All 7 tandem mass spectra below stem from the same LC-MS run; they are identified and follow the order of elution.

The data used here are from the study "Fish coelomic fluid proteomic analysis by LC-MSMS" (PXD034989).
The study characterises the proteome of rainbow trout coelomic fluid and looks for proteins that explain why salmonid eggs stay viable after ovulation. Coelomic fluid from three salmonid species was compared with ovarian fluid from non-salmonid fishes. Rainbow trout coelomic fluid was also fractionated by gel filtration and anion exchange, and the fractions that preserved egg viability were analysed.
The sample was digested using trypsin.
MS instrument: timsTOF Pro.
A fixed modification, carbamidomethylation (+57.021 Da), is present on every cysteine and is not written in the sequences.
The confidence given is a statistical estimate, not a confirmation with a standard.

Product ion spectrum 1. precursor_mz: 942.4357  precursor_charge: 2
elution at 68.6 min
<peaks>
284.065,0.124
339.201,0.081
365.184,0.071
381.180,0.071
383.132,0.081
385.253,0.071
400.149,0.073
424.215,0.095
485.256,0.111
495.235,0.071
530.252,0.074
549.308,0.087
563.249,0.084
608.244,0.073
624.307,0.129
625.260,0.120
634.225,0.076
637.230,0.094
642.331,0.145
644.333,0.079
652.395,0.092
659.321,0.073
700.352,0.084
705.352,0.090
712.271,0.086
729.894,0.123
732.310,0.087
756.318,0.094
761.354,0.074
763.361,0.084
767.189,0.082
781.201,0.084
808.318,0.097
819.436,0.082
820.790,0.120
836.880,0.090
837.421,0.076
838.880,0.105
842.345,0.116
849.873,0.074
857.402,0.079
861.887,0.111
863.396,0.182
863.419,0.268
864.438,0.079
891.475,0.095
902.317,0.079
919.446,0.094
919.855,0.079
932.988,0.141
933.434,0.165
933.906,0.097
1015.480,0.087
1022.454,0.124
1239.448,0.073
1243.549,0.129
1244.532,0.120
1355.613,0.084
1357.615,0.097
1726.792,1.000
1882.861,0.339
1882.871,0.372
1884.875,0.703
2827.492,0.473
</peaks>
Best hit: SAPCLLGYTLAEDGTCR
Posterior probability: 90%
Peak labels:
<peaks>
284.065,0.124 ?
339.201,0.081 ?
365.184,0.071 ?
381.180,0.071 ?
383.132,0.081 ?
385.253,0.071 ?
400.149,0.073 ?
424.215,0.095 ?
485.256,0.111 ?
495.235,0.071 ?
530.252,0.074 ?
549.308,0.087 ?
563.249,0.084 ?
608.244,0.073 y5
624.307,0.129 b6-H2O
625.260,0.120 ?
634.225,0.076 ?
637.230,0.094 ?
642.331,0.145 b6
644.333,0.079 ?
652.395,0.092 ?
659.321,0.073 ?
700.352,0.084 ?
705.352,0.090 ?
712.271,0.086 ?
729.894,0.123 ?
732.310,0.087 ?
756.318,0.094 ?
761.354,0.074 ?
763.361,0.084 ?
767.189,0.082 ?
781.201,0.084 ?
808.318,0.097 y7
819.436,0.082 ?
820.790,0.120 ?
836.880,0.090 ?
837.421,0.076 ?
838.880,0.105 ?
842.345,0.116 ?
849.873,0.074 ?
857.402,0.079 ?
861.887,0.111 ?
863.396,0.182 y15++
863.419,0.268 ?
864.438,0.079 ?
891.475,0.095 ?
902.317,0.079 ?
919.446,0.094 ?
919.855,0.079 ?
932.988,0.141 ?
933.434,0.165 prec-H2O++
933.906,0.097 prec-NH3++
1015.480,0.087 ?
1022.454,0.124 y9
1239.448,0.073 ?
1243.549,0.129 ?
1244.532,0.120 ?
1355.613,0.084 y12
1357.615,0.097 ?
1726.792,1.000 ?
1882.861,0.339 ?
1882.871,0.372 ?
1884.875,0.703 ?
2827.492,0.473 ?
</peaks>

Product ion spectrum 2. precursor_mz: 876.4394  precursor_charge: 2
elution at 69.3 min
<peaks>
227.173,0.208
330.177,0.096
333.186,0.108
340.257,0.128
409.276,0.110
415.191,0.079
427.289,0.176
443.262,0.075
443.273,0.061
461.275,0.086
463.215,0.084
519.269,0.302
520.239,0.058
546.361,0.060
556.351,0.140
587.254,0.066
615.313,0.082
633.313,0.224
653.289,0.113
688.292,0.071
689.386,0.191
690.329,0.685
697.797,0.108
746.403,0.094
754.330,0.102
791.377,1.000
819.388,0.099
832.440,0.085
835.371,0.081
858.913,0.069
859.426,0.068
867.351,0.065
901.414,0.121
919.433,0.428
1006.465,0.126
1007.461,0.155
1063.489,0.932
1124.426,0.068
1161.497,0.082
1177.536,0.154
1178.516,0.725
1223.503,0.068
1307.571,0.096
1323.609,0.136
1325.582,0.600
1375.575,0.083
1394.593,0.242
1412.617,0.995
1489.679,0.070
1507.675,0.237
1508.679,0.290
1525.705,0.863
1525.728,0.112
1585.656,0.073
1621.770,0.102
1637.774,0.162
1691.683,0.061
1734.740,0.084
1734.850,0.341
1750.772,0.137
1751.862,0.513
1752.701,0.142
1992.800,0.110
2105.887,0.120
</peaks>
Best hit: IIISFDGSQTGNWTGR
Posterior probability: 99%
Peak labels:
<peaks>
227.173,0.208 b2
330.177,0.096 ?
333.186,0.108 y3
340.257,0.128 b3
409.276,0.110 b4-H2O
415.191,0.079 ?
427.289,0.176 b4
443.262,0.075 ?
443.273,0.061 ?
461.275,0.086 int(IISF)
463.215,0.084 int(ISFD)
519.269,0.302 y4
520.239,0.058 ?
546.361,0.060 ?
556.351,0.140 b5-H2O
587.254,0.066 ?
615.313,0.082 ?
633.313,0.224 y5
653.289,0.113 ?
688.292,0.071 ?
689.386,0.191 b6
690.329,0.685 y6
697.797,0.108 y13-H2O++
746.403,0.094 b7
754.330,0.102 ?
791.377,1.000 y7
819.388,0.099 ?
832.440,0.085 ?
835.371,0.081 ?
858.913,0.069 ?
859.426,0.068 ?
867.351,0.065 ?
901.414,0.121 y8-H2O
919.433,0.428 y8
1006.465,0.126 y9
1007.461,0.155 y9 isotope
1063.489,0.932 y10
1124.426,0.068 ?
1161.497,0.082 y11-NH3
1177.536,0.154 ?
1178.516,0.725 y11
1223.503,0.068 ?
1307.571,0.096 y12-H2O
1323.609,0.136 ?
1325.582,0.600 y12
1375.575,0.083 ?
1394.593,0.242 y13-H2O
1412.617,0.995 y13
1489.679,0.070 ?
1507.675,0.237 y14-H2O
1508.679,0.290 y14-NH3
1525.705,0.863 y14
1525.728,0.112 ?
1585.656,0.073 ?
1621.770,0.102 y15-NH3
1637.774,0.162 ?
1691.683,0.061 ?
1734.740,0.084 ?
1734.850,0.341 ?
1750.772,0.137 ?
1751.862,0.513 prec
1752.701,0.142 ?
1992.800,0.110 ?
2105.887,0.120 ?
</peaks>

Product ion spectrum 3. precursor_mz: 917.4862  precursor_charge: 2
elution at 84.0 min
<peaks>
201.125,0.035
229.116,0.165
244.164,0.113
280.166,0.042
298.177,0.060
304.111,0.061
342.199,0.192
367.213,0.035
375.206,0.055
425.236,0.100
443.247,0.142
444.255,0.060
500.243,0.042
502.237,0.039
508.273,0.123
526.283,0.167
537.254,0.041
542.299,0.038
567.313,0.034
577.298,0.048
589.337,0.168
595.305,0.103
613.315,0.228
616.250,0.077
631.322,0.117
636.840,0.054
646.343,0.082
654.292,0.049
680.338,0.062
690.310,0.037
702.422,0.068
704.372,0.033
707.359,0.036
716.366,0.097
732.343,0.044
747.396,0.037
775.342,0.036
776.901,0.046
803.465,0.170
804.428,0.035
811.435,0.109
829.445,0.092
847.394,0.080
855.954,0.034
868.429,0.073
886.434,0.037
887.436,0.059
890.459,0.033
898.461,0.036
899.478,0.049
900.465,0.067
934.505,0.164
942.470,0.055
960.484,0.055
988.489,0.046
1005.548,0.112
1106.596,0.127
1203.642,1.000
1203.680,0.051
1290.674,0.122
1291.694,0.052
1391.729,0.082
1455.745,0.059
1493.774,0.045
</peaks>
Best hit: DILTTSPTAMTITIMPK
Posterior probability: 99%
Peak labels:
<peaks>
201.125,0.035 a2
229.116,0.165 b2
244.164,0.113 y2
280.166,0.042 ?
298.177,0.060 ?
304.111,0.061 ?
342.199,0.192 b3
367.213,0.035 ?
375.206,0.055 y3
425.236,0.100 b4-H2O
443.247,0.142 b4
444.255,0.060 ?
500.243,0.042 ?
502.237,0.039 ?
508.273,0.123 ?
526.283,0.167 b5-H2O
537.254,0.041 ?
542.299,0.038 ?
567.313,0.034 ?
577.298,0.048 ?
589.337,0.168 y5
595.305,0.103 ?
613.315,0.228 b6-H2O
616.250,0.077 ?
631.322,0.117 b6
636.840,0.054 y12-H2O++
646.343,0.082 ?
654.292,0.049 ?
680.338,0.062 ?
690.310,0.037 ?
702.422,0.068 y6
704.372,0.033 ?
707.359,0.036 ?
716.366,0.097 ?
732.343,0.044 ?
747.396,0.037 ?
775.342,0.036 ?
776.901,0.046 ?
803.465,0.170 y7
804.428,0.035 ?
811.435,0.109 b8-H2O
829.445,0.092 b8
847.394,0.080 ?
855.954,0.034 ?
868.429,0.073 ?
886.434,0.037 ?
887.436,0.059 ?
890.459,0.033 ?
898.461,0.036 ?
899.478,0.049 ?
900.465,0.067 b9
934.505,0.164 y8
942.470,0.055 ?
960.484,0.055 ?
988.489,0.046 ?
1005.548,0.112 y9
1106.596,0.127 y10
1203.642,1.000 y11
1203.680,0.051 ?
1290.674,0.122 y12
1291.694,0.052 ?
1391.729,0.082 y13
1455.745,0.059 ?
1493.774,0.045 ?
</peaks>

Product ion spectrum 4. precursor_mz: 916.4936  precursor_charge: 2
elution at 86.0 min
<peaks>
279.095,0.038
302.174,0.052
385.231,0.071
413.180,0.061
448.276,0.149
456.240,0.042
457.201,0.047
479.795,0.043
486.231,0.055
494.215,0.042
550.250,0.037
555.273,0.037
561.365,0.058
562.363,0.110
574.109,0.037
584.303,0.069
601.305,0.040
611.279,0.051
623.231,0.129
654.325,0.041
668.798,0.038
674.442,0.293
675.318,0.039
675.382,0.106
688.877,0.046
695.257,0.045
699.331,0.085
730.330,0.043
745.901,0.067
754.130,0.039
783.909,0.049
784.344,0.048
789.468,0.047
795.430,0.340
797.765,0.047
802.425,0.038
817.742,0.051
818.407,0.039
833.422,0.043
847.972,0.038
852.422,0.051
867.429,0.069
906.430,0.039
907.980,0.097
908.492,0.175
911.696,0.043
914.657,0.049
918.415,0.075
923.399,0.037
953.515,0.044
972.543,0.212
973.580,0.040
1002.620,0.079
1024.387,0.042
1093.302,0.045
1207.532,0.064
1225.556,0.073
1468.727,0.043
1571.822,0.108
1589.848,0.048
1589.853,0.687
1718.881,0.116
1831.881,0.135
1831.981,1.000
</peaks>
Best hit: LEVGGQDMTNILLTVTK
Posterior probability: 99%
Peak labels:
<peaks>
279.095,0.038 ?
302.174,0.052 ?
385.231,0.071 ?
413.180,0.061 ?
448.276,0.149 y4
456.240,0.042 b5
457.201,0.047 ?
479.795,0.043 ?
486.231,0.055 ?
494.215,0.042 ?
550.250,0.037 ?
555.273,0.037 ?
561.365,0.058 y5
562.363,0.110 ?
574.109,0.037 ?
584.303,0.069 b6
601.305,0.040 ?
611.279,0.051 ?
623.231,0.129 ?
654.325,0.041 ?
668.798,0.038 ?
674.442,0.293 y6
675.318,0.039 ?
675.382,0.106 ?
688.877,0.046 y12++
695.257,0.045 ?
699.331,0.085 b7
730.330,0.043 ?
745.901,0.067 y14++
754.130,0.039 ?
783.909,0.049 ?
784.344,0.048 ?
789.468,0.047 ?
795.430,0.340 y15++
797.765,0.047 ?
802.425,0.038 ?
817.742,0.051 ?
818.407,0.039 ?
833.422,0.043 ?
847.972,0.038 ?
852.422,0.051 ?
867.429,0.069 ?
906.430,0.039 ?
907.980,0.097 prec-NH3++
908.492,0.175 ?
911.696,0.043 ?
914.657,0.049 ?
918.415,0.075 ?
923.399,0.037 ?
953.515,0.044 ?
972.543,0.212 ?
973.580,0.040 ?
1002.620,0.079 y9
1024.387,0.042 ?
1093.302,0.045 ?
1207.532,0.064 ?
1225.556,0.073 ?
1468.727,0.043 b14-NH3
1571.822,0.108 ?
1589.848,0.048 ?
1589.853,0.687 y15
1718.881,0.116 y16
1831.881,0.135 ?
1831.981,1.000 prec
</peaks>

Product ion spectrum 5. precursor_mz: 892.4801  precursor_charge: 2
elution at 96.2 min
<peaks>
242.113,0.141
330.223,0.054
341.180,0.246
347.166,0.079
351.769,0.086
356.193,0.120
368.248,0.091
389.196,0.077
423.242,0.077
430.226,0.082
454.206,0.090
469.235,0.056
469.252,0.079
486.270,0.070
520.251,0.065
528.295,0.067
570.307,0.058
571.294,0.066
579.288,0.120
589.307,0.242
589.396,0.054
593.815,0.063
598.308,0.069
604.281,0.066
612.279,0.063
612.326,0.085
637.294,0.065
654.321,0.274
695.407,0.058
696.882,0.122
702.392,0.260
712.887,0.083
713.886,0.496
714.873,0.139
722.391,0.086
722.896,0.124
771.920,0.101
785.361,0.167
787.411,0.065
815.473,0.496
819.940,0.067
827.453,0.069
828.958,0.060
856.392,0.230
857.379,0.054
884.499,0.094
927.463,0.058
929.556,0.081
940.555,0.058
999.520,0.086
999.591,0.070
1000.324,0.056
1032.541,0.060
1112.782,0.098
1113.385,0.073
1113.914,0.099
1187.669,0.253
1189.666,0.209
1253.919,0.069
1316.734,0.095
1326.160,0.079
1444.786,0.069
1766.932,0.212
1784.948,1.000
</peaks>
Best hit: (+42.01)-AQVQQGMALLISAFHK
Posterior probability: 99%
Peak labels:
<peaks>
242.113,0.141 b2
330.223,0.054 ?
341.180,0.246 b3
347.166,0.079 ?
351.769,0.086 ?
356.193,0.120 int(QVQ)
368.248,0.091 ?
389.196,0.077 ?
423.242,0.077 ?
430.226,0.082 ?
454.206,0.090 ?
469.235,0.056 b4
469.252,0.079 ?
486.270,0.070 ?
520.251,0.065 ?
528.295,0.067 ?
570.307,0.058 ?
571.294,0.066 y5-H2O
579.288,0.120 b5-H2O
589.307,0.242 y5
589.396,0.054 ?
593.815,0.063 ?
598.308,0.069 ?
604.281,0.066 ?
612.279,0.063 ?
612.326,0.085 ?
637.294,0.065 b6-NH3
654.321,0.274 b6
695.407,0.058 ?
696.882,0.122 ?
702.392,0.260 y6
712.887,0.083 ?
713.886,0.496 y13-NH3++
714.873,0.139 ?
722.391,0.086 y13++
722.896,0.124 y13++ isotope
771.920,0.101 y14++
785.361,0.167 b7
787.411,0.065 ?
815.473,0.496 y7
819.940,0.067 ?
827.453,0.069 y15-NH3++
828.958,0.060 ?
856.392,0.230 b8
857.379,0.054 ?
884.499,0.094 ?
927.463,0.058 ?
929.556,0.081 ?
940.555,0.058 ?
999.520,0.086 ?
999.591,0.070 y9
1000.324,0.056 ?
1032.541,0.060 ?
1112.782,0.098 ?
1113.385,0.073 ?
1113.914,0.099 ?
1187.669,0.253 y11
1189.666,0.209 ?
1253.919,0.069 ?
1316.734,0.095 ?
1326.160,0.079 ?
1444.786,0.069 ?
1766.932,0.212 ?
1784.948,1.000 ?
</peaks>

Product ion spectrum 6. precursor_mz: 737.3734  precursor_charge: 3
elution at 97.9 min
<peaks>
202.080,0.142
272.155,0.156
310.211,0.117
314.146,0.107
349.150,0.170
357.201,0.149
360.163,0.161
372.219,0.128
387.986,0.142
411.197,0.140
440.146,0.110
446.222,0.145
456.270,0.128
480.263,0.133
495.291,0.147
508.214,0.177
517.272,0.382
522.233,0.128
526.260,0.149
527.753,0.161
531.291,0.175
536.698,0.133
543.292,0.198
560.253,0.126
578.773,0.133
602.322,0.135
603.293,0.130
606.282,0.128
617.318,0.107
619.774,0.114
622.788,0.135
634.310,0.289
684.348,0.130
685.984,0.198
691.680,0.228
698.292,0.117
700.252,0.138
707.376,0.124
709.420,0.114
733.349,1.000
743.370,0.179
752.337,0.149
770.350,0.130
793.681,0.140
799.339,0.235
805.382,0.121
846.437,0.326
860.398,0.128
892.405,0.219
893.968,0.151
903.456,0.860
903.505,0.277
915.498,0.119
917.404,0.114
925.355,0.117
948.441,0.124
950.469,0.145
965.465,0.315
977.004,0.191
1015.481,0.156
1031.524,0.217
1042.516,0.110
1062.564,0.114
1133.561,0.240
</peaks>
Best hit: GFSNPFTTLITQGLTDICPK
Posterior probability: 90%
Peak labels:
<peaks>
202.080,0.142 ?
272.155,0.156 ?
310.211,0.117 ?
314.146,0.107 ?
349.150,0.170 int(FSN)
357.201,0.149 ?
360.163,0.161 ?
372.219,0.128 ?
387.986,0.142 ?
411.197,0.140 ?
440.146,0.110 ?
446.222,0.145 ?
456.270,0.128 ?
480.263,0.133 ?
495.291,0.147 ?
508.214,0.177 ?
517.272,0.382 y4
522.233,0.128 ?
526.260,0.149 ?
527.753,0.161 ?
531.291,0.175 ?
536.698,0.133 ?
543.292,0.198 ?
560.253,0.126 ?
578.773,0.133 ?
602.322,0.135 ?
603.293,0.130 ?
606.282,0.128 ?
617.318,0.107 ?
619.774,0.114 ?
622.788,0.135 ?
634.310,0.289 ?
684.348,0.130 ?
685.984,0.198 ?
691.680,0.228 ?
698.292,0.117 ?
700.252,0.138 ?
707.376,0.124 ?
709.420,0.114 ?
733.349,1.000 y6
743.370,0.179 ?
752.337,0.149 ?
770.350,0.130 ?
793.681,0.140 ?
799.339,0.235 ?
805.382,0.121 ?
846.437,0.326 y7
860.398,0.128 ?
892.405,0.219 ?
893.968,0.151 y16-H2O++
903.456,0.860 y8
903.505,0.277 ?
915.498,0.119 ?
917.404,0.114 ?
925.355,0.117 ?
948.441,0.124 b9-NH3
950.469,0.145 ?
965.465,0.315 b9
977.004,0.191 ?
1015.481,0.156 ?
1031.524,0.217 y9
1042.516,0.110 ?
1062.564,0.114 ?
1133.561,0.240 ?
</peaks>

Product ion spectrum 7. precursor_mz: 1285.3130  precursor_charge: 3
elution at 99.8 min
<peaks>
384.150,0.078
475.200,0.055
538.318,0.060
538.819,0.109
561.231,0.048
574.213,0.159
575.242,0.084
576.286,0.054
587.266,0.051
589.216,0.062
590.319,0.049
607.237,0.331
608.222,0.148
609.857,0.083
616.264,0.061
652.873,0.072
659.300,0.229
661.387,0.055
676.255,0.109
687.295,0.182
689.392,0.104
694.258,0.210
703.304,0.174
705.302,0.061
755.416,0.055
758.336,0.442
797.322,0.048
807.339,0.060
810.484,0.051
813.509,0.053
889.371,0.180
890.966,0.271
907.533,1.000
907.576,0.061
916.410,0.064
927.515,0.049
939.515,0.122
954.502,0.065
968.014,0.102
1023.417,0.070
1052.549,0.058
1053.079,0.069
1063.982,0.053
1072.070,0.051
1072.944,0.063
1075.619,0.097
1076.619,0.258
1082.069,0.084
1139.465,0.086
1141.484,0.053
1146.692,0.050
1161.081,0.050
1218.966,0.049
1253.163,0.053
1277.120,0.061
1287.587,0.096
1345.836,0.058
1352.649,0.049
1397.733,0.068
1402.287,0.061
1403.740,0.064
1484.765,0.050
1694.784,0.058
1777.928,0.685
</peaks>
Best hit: (-17.03)-QYSDPIAMYSLVDQVGLGGVPGDGFSAAPAPPPIQTVR
Posterior probability: 90%
Peak labels:
<peaks>
384.150,0.078 ?
475.200,0.055 ?
538.318,0.060 y10++
538.819,0.109 ?
561.231,0.048 int(PGDGFS)
574.213,0.159 b5
575.242,0.084 ?
576.286,0.054 int(PIAMY)
587.266,0.051 ?
589.216,0.062 ?
590.319,0.049 ?
607.237,0.331 ?
608.222,0.148 ?
609.857,0.083 ?
616.264,0.061 ?
652.873,0.072 y13++
659.300,0.229 a6
661.387,0.055 ?
676.255,0.109 ?
687.295,0.182 b6
689.392,0.104 ?
694.258,0.210 ?
703.304,0.174 ?
705.302,0.061 ?
755.416,0.055 ?
758.336,0.442 b7
797.322,0.048 ?
807.339,0.060 ?
810.484,0.051 y7
813.509,0.053 ?
889.371,0.180 b8
890.966,0.271 ?
907.533,1.000 y8
907.576,0.061 ?
916.410,0.064 ?
927.515,0.049 ?
939.515,0.122 ?
954.502,0.065 ?
968.014,0.102 ?
1023.417,0.070 ?
1052.549,0.058 y22++
1053.079,0.069 ?
1063.982,0.053 ?
1072.070,0.051 y23-H2O++
1072.944,0.063 ?
1075.619,0.097 y10
1076.619,0.258 ?
1082.069,0.084 ?
1139.465,0.086 b10
1141.484,0.053 ?
1146.692,0.050 ?
1161.081,0.050 ?
1218.966,0.049 ?
1253.163,0.053 ?
1277.120,0.061 ?
1287.587,0.096 ?
1345.836,0.058 ?
1352.649,0.049 ?
1397.733,0.068 ?
1402.287,0.061 ?
1403.740,0.064 ?
1484.765,0.050 ?
1694.784,0.058 ?
1777.928,0.685 y18
</peaks>